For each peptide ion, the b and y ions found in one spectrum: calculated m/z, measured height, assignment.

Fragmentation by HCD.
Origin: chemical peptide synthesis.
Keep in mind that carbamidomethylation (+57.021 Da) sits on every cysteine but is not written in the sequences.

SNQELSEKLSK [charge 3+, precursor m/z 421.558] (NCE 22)
147.1128  4 (y1), 202.0822  39 (b2), 234.1448  6 (y2), 238.1656  2 (y4²⁺), 302.6869  2 (y5²⁺),
330.1408  4 (b3), 346.2029  35 (y6²⁺), 347.2289  6 (y3), 402.7449  37 (y7²⁺), 459.1834  4 (b4),
467.2662  38 (y8²⁺), 475.3239  3 (y4), 531.2955  100 (y9²⁺), 588.3170  34 (y10²⁺), 604.3665  3 (y5),
691.3985  8 (y6), 804.4825  4 (y7), 933.5251  2 (y8)

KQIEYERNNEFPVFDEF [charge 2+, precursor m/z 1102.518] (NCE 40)
166.0863  85 (y1), 257.1608  76 (b2), 295.1288  18 (y2), 370.2449  42 (b3), 410.1558  12 (y3),
499.2875  15 (b4), 652.8151  61 (b10²⁺), 662.3508  24 (b5), 726.3493  27 (b11²⁺), 753.3454  36 (y6),
774.8757  36 (b12²⁺), 791.3934  15 (b6), 947.4945  21 (b7), 955.4576  15 (b15²⁺), 1061.5375  12 (b8),
1175.5803  33 (b9), 1304.6229  100 (b10), 1451.6914  30 (b11)

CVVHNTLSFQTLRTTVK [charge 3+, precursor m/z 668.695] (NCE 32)
147.1128  80 (y1), 246.1812  13 (y2), 260.1064  88 (b2), 356.1658  8 (b6²⁺), 359.1747  12 (b3),
456.2238  12 (b8²⁺), 473.7876  8 (y8²⁺), 496.2337  15 (b4), 610.2766  8 (b5), 647.3799  12 (y11²⁺),
697.9037  12 (y12²⁺), 711.3243  15 (b6), 754.9252  78 (y13²⁺), 818.5094  35 (y7), 823.4547  92 (y14²⁺),
872.9888  100 (y15²⁺), 879.9514  28 (b15²⁺), 911.4404  15 (b8), 946.5680  28 (y8), 1093.6365  12 (y9),
1180.6685  43 (y10)

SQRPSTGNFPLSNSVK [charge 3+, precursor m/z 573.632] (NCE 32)
147.1128  4 (y1), 216.0979  3 (b2), 246.1812  1 (y2), 333.2133  3 (y3), 357.6801  2 (b7²⁺),
372.1990  9 (b3), 372.7162  43 (y7²⁺), 414.7016  11 (b8²⁺), 446.2504  5 (y8²⁺), 447.2562  4 (y4),
488.2358  19 (b9²⁺), 534.2882  28 (y5), 647.3723  31 (y6), 657.3315  4 (b6), 714.3529  14 (b7),
744.4250  100 (y7), 752.3994  2 (y14²⁺), 828.3959  65 (b8), 891.4935  5 (y8), 975.4643  16 (b9)

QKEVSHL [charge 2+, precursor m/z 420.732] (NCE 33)
132.1019  63 (y1), 269.1608  88 (y2), 355.1850  39 (b6²⁺), 356.1928  87 (y3), 356.7030  15 (y6²⁺),
455.2613  40 (y4), 584.3038  100 (y5)

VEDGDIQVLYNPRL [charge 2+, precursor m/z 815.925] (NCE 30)
132.1019  4 (y1), 229.1183  10 (b2), 288.2030  3 (y2), 385.2558  61 (y3), 499.2987  60 (y4),
629.2777  9 (b6), 662.3621  73 (y5), 757.3363  12 (b7), 775.4461  100 (y6), 856.4047  7 (b8),
874.5145  39 (y7), 1002.5731  28 (y8)

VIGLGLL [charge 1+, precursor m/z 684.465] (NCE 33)
213.1598  33 (b2), 245.1860  11 (y2), 270.1812  100 (b3), 302.2074  12 (y3), 383.2653  10 (b4),
415.2915  7 (y4), 440.2867  58 (b5), 472.3130  9 (y5), 553.3708  17 (b6), 585.3970  5 (y6)

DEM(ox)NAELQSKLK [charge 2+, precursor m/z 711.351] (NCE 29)
147.1128  43 (y1), 245.0768  42 (b2), 260.1969  45 (y2), 388.2918  18 (y3), 392.1122  46 (b3),
458.7767  3 (y8²⁺), 475.3239  52 (y4), 506.1552  20 (b4), 515.7982  7 (y9²⁺), 577.1923  52 (b5),
581.7559  4 (b10²⁺), 589.3159  100 (y10²⁺), 603.3824  39 (y5), 653.8372  41 (y11²⁺), 706.2349  21 (b6),
716.4665  67 (y6), 819.3189  8 (b7), 845.5091  93 (y7), 916.5462  60 (y8), 947.3775  6 (b8),
1030.5891  73 (y9), 1034.4095  3 (b9), 1177.6245  11 (y10), 1275.5885  11 (b11)

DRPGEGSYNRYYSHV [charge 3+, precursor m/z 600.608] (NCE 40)
118.0863  23 (y1), 255.1452  91 (y2), 272.1353  98 (b2), 306.6404  4 (b6²⁺), 342.1772  23 (y3),
350.1565  4 (b7²⁺), 426.2096  11 (b4), 505.2405  8 (y4), 555.2521  32 (b5), 566.7601  100 (b10²⁺),
612.2736  25 (b6), 623.2860  4 (y10²⁺), 648.2918  34 (b11²⁺), 668.3038  6 (y5), 699.3057  34 (b7),
716.3180  75 (y12²⁺), 729.8235  40 (b12²⁺), 764.8444  51 (y13²⁺), 773.3395  66 (b13²⁺), 841.8690  4 (b14²⁺),
862.3690  15 (b8), 938.4479  4 (y7), 976.4119  8 (b9), 1101.5112  4 (y8), 1245.5647  4 (y10)

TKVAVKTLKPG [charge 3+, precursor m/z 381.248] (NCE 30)
173.0921  100 (y2), 230.1499  20 (b2), 258.1630  5 (y5²⁺), 301.1870  24 (y3), 314.2130  2 (b6²⁺),
322.2105  13 (y6²⁺), 329.2183  10 (b3), 364.7369  2 (b7²⁺), 371.7447  9 (y7²⁺), 400.2554  21 (b4),
407.2633  15 (y8²⁺), 414.2711  11 (y4), 456.7975  35 (y9²⁺), 485.3264  1 (b9²⁺), 499.3239  19 (b5),
515.3188  25 (y5), 520.8450  11 (y10²⁺), 627.4188  2 (b6), 643.4138  15 (y6), 742.4822  5 (y7),
813.5193  4 (y8)

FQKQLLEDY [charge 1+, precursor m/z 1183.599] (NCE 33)
182.0812  3 (y1), 276.1343  61 (b2), 297.1081  4 (y2), 404.2292  17 (b3), 426.1507  3 (y3),
532.2878  100 (b4), 539.2347  3 (y4), 645.3719  56 (b5), 652.3188  3 (y5), 758.4559  27 (b6),
780.3774  4 (y6), 887.4985  15 (b7), 908.4724  26 (y7), 1002.5255  13 (b8), 1036.5310  2 (y8)

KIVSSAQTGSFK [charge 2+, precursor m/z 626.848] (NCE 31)
147.1128  9 (y1), 242.1863  16 (b2), 294.1812  8 (y2), 341.2547  14 (b3), 381.2133  5 (y3),
428.2867  3 (b4), 438.2347  9 (y4), 515.3188  2 (b5), 539.2824  14 (y5), 586.3559  2 (b6),
667.3409  8 (y6), 714.4145  2 (b7), 738.3781  16 (y7), 825.4101  20 (y8), 872.4836  1 (b9),
912.4421  60 (y9), 959.5156  5 (b10), 1011.5106  100 (y10), 1106.5841  5 (b11), 1124.5946  31 (y11)